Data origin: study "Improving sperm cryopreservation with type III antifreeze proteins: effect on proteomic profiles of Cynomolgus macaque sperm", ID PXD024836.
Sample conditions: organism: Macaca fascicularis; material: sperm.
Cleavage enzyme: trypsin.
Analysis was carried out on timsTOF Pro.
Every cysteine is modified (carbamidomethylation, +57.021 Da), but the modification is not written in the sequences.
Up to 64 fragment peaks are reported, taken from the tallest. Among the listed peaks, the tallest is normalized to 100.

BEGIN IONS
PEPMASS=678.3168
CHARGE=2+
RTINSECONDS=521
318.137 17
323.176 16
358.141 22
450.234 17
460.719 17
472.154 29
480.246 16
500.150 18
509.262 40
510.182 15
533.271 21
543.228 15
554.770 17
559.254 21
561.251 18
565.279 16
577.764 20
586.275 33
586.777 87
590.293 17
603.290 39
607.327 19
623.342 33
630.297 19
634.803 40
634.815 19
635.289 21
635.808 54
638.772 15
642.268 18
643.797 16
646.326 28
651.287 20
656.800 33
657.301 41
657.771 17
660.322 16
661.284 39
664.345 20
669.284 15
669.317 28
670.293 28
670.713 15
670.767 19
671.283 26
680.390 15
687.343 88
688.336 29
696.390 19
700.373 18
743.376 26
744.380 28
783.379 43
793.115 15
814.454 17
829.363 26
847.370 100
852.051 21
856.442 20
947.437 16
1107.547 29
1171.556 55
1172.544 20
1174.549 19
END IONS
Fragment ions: y5 = 533.271, y6 +G = 590.293, y7 +P = 687.343, y8 +C = 847.370, y11 +PQV = 1171.556, y11++ = 586.275, y12++ +P = 634.815, b5 = 509.262, b6 +C = 669.284, y7-CH4SO = 623.342, y8-CH4SO = 783.379, y11-CH4SO = 1107.547, y11-NH3++ = 577.764, b6-H2O = 651.287, precursor-CH4SO++ = 646.326, precursor-H2O++ = 669.317
Best candidate: SPPQVCPGPAM[Oxidation]AK
How sure: 99%
Competing matches: none
Monoisotopic mass: 1354.6373 Da
Mass error: -13.5 ppm
Bond coverage: 6 of 12
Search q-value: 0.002